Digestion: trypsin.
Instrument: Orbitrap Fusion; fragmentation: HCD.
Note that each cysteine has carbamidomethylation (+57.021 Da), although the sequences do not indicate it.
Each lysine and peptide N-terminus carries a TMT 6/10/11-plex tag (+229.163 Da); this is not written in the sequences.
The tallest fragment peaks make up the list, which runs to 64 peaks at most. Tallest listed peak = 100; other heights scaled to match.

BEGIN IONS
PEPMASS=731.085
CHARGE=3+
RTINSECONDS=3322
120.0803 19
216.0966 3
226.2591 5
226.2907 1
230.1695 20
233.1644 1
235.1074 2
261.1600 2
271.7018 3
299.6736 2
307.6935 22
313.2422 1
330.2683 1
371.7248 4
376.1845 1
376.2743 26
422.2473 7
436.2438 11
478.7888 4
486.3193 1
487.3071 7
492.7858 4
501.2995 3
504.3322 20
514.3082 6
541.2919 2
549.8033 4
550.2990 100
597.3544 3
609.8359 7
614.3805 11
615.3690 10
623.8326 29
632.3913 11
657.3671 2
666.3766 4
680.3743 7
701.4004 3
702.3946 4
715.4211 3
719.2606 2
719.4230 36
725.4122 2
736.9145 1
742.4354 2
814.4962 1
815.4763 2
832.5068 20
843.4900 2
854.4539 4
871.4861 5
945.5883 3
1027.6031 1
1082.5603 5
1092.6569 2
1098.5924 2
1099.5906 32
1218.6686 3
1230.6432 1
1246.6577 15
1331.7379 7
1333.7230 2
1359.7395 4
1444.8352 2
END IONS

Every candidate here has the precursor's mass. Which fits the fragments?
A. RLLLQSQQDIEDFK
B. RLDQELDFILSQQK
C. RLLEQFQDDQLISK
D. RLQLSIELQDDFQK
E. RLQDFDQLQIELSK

Option B, RLDQELDFILSQQK. b and y ions that find a matching peak: 1 for A, 22 for B, 1 for C, 2 for D and 4 for E.

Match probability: 0.99
What each peak is:
m/z 376.2743: y1
m/z 504.3322: y2
m/z 632.3913: y3
m/z 719.4230: y4
m/z 832.5068: y5
m/z 945.5883: y6
m/z 1092.6569: y7
m/z 725.4122: y10++
m/z 614.3805: b3
m/z 307.6935: b3++
m/z 742.4354: b4
m/z 371.7248: b4++
m/z 871.4861: b5
m/z 436.2438: b5++
m/z 492.7858: b6++
m/z 1099.5906: b7
m/z 550.2990: b7++
m/z 1246.6577: b8
m/z 623.8326: b8++
m/z 1359.7395: b9
m/z 680.3743: b9++
m/z 736.9145: b10++
m/z 486.3193: y2-H2O
m/z 487.3071: y2-NH3
m/z 615.3690: y3-NH3
m/z 702.3946: y4-NH3
m/z 814.4962: y5-H2O
m/z 815.4763: y5-NH3
m/z 597.3544: b3-NH3
m/z 854.4539: b5-NH3
m/z 1082.5603: b7-NH3
m/z 541.2919: b7-H2O++
m/z 843.4900: a5
m/z 1218.6686: a8
m/z 216.0966: SQ internal
m/z 233.1644: FI-CO internal
m/z 261.1600: FI internal
m/z 376.1845: LDF internal
m/z 120.0803: Imm-F
m/z 230.1695: tag ion